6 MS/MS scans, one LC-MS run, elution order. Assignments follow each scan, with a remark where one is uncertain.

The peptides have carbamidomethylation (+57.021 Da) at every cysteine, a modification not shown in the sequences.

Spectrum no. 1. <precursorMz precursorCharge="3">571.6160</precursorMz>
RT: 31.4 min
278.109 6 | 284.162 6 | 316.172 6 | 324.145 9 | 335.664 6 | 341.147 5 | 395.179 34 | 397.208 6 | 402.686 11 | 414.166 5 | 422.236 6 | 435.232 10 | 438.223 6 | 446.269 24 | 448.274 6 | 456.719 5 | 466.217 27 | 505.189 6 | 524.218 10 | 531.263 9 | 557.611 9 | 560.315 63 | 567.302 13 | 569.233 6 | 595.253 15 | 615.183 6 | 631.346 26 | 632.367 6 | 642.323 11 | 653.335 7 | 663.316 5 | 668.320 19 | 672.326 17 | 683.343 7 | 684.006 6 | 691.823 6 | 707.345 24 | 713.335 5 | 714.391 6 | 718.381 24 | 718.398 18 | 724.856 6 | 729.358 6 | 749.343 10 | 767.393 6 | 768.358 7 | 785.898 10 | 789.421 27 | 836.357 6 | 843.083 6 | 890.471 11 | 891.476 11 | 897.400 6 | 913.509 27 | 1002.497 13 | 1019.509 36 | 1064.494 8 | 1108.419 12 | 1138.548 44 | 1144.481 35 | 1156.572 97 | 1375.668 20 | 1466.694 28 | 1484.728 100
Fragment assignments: 324.15 -> WH internal, 446.27 -> y(4), 466.22 -> AAWH internal, 560.32 -> y(5), 631.35 -> y(6), 663.32 -> y(12)-NH3++, 707.35 -> y(13)++, 713.34 -> b(14)++, 718.38 -> y(7), 789.42 -> y(8), 890.47 -> y(9), 891.48 -> y(9) isotope, 1002.50 -> y(10)-NH3, 1019.51 -> y(10), 1064.49 -> b(10)-H2O, 1138.55 -> y(11)-H2O, 1156.57 -> y(11), 1466.69 -> y(14)-H2O, 1484.73 -> y(14)
Proposed sequence: DLAAWHETASANASLR
Match confidence: 0.99
Elemental formula: C73H113N23O25
Theoretical neutral mass: 1711.8278 Da
Error: -0.9 ppm
Bond coverage: 11 of 15
Taxon: Caulobacter vibrioides

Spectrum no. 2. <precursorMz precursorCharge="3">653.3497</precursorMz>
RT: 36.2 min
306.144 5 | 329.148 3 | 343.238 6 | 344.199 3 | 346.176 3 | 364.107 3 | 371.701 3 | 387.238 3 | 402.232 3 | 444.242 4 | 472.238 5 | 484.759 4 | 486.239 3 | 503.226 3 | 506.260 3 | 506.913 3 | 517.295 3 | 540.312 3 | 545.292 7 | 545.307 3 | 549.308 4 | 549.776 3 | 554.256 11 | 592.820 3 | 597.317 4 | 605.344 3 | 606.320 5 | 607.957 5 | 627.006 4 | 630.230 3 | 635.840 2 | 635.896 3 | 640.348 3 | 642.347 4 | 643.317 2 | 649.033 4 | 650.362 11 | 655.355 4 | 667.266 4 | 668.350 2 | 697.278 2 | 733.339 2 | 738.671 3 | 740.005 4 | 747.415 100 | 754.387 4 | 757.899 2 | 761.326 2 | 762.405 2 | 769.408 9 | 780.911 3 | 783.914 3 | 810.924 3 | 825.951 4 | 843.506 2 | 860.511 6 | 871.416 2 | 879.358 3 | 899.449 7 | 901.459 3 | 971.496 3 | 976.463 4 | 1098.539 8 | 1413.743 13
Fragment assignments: 306.14 -> TFG internal, 329.15 -> QEA internal, 346.18 -> PTF internal, 444.24 -> b(4), 517.30 -> a(5), 545.29 -> b(5), 549.31 -> y(5), 549.78 -> b(10)++, 554.26 -> PQEAQ internal, 597.32 -> b(11)-H2O++, 606.32 -> b(11)++, 642.35 -> b(6), 650.36 -> y(6), 747.42 -> y(7), 757.90 -> y(14)++, 860.51 -> y(8), 899.45 -> b(8), 1098.54 -> b(10), 1413.74 -> y(13)
Proposed sequence: TKDVTPQEAQLPTFGIGR
Match confidence: 0.90
Elemental formula: C86H140N24O28
Theoretical neutral mass: 1957.0269 Da
Error: +0.2 ppm
Bond coverage: 8 of 17
Taxon: Caulobacter vibrioides

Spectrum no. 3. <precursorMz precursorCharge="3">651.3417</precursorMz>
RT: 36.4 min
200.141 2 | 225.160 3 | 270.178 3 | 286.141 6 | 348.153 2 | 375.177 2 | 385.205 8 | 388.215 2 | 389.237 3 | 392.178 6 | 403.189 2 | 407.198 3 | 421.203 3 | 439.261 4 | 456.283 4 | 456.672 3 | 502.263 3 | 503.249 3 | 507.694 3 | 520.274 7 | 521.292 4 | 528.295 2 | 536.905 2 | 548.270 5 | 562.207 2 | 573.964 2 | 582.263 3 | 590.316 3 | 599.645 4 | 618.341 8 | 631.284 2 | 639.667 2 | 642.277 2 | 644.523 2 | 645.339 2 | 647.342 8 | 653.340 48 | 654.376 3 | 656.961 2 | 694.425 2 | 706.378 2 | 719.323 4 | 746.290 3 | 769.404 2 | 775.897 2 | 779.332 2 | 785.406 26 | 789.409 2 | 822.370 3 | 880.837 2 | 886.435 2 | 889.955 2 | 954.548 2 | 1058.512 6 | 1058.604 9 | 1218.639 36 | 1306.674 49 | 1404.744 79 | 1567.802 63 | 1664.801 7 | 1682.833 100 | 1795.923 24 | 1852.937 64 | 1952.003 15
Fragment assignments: 270.18 -> b(3), 286.14 -> GLD internal, 348.15 -> SPY internal, 385.21 -> b(4), 392.18 -> LDY internal, 439.26 -> y(4)-NH3, 520.27 -> a(5), 521.29 -> y(9)-NH3++, 548.27 -> b(5), 645.34 -> precursor-H2O+++, 647.34 -> b(6), 653.34 -> y(11)++, 694.43 -> y(6)-NH3, 775.90 -> y(13)-NH3++, 889.96 -> y(15)-NH3++, 954.55 -> y(8)-NH3, 1058.60 -> y(9), 1218.64 -> y(10), 1404.74 -> y(12), 1567.80 -> y(13), 1664.80 -> y(14)-H2O, 1682.83 -> y(14), 1795.92 -> y(15), 1852.94 -> y(16), 1952.00 -> precursor
Proposed sequence: VGLDYVSCSPYRVPIAR
Match confidence: 0.99
Elemental formula: C87H138N24O25S
Theoretical neutral mass: 1950.9986 Da
Error: +2.4 ppm
Bond coverage: 8 of 16
Taxon: Caulobacter vibrioides

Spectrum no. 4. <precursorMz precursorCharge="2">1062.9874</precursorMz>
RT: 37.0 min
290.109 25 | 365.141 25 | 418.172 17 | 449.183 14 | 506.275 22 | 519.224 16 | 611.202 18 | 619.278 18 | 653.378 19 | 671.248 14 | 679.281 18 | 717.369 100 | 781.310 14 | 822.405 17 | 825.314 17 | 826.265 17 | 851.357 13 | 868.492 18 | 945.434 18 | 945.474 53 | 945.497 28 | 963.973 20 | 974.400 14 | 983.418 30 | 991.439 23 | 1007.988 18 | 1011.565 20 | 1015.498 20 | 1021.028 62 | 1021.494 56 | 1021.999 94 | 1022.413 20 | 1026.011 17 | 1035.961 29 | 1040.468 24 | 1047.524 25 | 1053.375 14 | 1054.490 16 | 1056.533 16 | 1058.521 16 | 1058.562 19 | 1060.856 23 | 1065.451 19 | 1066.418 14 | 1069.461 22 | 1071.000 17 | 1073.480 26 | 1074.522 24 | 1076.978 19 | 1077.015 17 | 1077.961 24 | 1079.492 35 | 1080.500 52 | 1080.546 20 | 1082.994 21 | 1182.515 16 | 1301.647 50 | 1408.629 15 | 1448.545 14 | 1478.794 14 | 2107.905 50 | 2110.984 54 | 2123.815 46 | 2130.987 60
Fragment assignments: 365.14 -> b(4), 418.17 -> b(5)-H2O, 506.28 -> y(4), 717.37 -> y(7), 945.47 -> y(9), 1054.49 -> precursor-NH3++, 1058.56 -> y(10), 1301.65 -> y(12), 1408.63 -> b(13)
Proposed sequence: GGSYAECVENIDIGGPAM[Oxidation]IR
Match confidence: 0.90
Elemental formula: C88H141N25O32S2
Theoretical neutral mass: 2123.9616 Da
Error: -0.6 ppm
Bond coverage: 6 of 19
Taxon: Caulobacter vibrioides

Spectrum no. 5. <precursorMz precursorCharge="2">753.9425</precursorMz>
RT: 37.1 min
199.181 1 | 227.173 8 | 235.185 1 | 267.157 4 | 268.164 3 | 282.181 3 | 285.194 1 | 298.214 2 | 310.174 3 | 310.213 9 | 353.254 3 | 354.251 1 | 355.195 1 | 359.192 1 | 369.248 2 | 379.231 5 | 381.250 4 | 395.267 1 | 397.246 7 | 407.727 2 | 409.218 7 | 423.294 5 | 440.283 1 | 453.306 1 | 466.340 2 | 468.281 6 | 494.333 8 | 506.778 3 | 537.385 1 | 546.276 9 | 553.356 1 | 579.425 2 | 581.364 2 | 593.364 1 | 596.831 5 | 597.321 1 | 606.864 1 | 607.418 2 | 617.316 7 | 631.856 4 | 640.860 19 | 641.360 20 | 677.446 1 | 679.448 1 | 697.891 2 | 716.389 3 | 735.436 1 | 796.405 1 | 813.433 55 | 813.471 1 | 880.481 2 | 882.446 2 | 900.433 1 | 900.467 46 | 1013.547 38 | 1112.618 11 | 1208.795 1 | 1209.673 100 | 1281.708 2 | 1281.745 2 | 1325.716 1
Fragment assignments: 199.18 -> a(2), 227.17 -> b(2), 268.16 -> APV internal, 282.18 -> LAP internal, 298.21 -> b(3), 310.21 -> PVL internal, 355.20 -> SPVA internal, 381.25 -> LAPV internal, 395.27 -> b(4), 397.25 -> PVLS internal, 409.22 -> y(3), 466.34 -> a(5), 494.33 -> b(5), 546.28 -> y(4), 579.43 -> a(6), 593.36 -> PVLSPV internal, 596.83 -> y(11)-NH3++, 607.42 -> b(6), 617.32 -> y(5), 631.86 -> y(12)-H2O++, 640.86 -> y(12)++, 641.36 -> y(12)++ isotope, 716.39 -> y(6), 796.41 -> y(7)-NH3, 813.43 -> y(7), 882.45 -> y(8)-H2O, 900.47 -> y(8), 1013.55 -> y(9), 1112.62 -> y(10), 1209.67 -> y(11)
Proposed sequence: LLAPVLSPVAHYAR
Match confidence: 0.99
Elemental formula: C71H115N19O17
Theoretical neutral mass: 1505.8718 Da
Error: -0.9 ppm
Bond coverage: 10 of 13
Taxon: Caulobacter vibrioides

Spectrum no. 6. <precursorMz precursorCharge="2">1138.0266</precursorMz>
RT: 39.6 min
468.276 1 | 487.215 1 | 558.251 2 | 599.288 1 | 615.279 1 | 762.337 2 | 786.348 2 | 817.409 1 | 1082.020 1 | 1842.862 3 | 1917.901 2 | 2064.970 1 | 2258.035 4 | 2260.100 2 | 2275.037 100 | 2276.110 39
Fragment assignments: 599.29 -> y(4), 1842.86 -> y(15), 2275.04 -> precursor
Proposed sequence: AEMTPEELAAQDFKDNFYR
Match confidence: 0.60
Looks chimeric with: ESAAQAGFTGEIQSLTSGCAYK [z=2] - 487.22 -> b(5), 558.25 -> b(6), 762.34 -> b(8), 786.35 -> y(7), 1917.90 -> y(18)

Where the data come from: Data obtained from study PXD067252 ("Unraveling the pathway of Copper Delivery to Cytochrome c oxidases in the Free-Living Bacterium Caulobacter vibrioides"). The sample was sourced from Caulobacter vibrioides NA1000. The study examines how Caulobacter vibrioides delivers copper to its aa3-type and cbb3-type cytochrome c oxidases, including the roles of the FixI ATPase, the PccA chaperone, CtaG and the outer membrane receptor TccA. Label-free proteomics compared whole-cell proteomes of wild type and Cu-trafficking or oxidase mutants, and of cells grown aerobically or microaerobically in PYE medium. Sample conditions: strain: NA1000; material: whole cells. Enzyme: trypsin. The instrument was timsTOF Pro.